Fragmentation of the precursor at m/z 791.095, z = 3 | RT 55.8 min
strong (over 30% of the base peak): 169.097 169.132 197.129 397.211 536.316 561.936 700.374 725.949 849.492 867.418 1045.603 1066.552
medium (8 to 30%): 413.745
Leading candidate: AKPALDDLGQGLM(ox)PVLEAW(kyn)KAK [30%]
Precursor neutral mass: 2370.263 Da
Fragment matches: y4+ 536.316, y7+ 849.492, y9+ 1045.603, b11+ 1066.552, int(PALD) 397.211

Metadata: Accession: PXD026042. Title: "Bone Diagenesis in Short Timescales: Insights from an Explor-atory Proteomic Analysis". Organism: Rattus rattus. Sample details: material: limb bone; extract: acid-insoluble guanidine hydrochloride extract. Proteins were digested with trypsin. Spectra were acquired on Q Exactive HF.